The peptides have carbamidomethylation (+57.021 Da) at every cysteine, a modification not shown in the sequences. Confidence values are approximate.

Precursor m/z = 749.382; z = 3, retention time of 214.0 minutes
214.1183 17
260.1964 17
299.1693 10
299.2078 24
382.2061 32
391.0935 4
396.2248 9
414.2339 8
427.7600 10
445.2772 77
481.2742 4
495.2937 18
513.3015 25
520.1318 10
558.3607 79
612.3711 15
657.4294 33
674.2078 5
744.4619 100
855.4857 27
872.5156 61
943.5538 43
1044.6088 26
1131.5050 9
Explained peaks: 744.4619 y7; 558.3607 y5; 445.2772 y4; 872.5156 y8; 943.5538 y9; 657.4294 y6; 855.4857 y8-NH3; 1044.6088 y10; 513.3015 b6; 495.2937 b6-H2O; 214.1183 b3; 260.1964 y2; 612.3711 b7; 427.7600 y8-H2O^2; 299.1693 LGQ internal; 520.1318 CDDE internal; 396.2248 b5-H2O; 1131.5050 b11; 414.2339 b5; 391.0935 CDD internal
Sequence: VGGLSVVCDDEATAQSVLGQLK, almost certain
Chemical formula: C94H160N26O35S
Calculated monoisotopic mass: 2245.1260 Da
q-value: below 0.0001
Protein: Aminotransferase (amaC, Q88GX7)
Organism: Pseudomonas putida
Precursor neutral mass: 2245.124 Da

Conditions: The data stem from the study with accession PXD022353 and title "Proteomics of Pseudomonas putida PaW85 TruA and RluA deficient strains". Taxonomy: Pseudomonas putida KT2440. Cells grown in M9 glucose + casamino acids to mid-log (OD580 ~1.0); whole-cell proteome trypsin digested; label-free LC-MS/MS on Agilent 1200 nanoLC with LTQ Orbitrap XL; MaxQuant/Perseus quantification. The sample was digested using trypsin. Recorded on LTQ Orbitrap XL.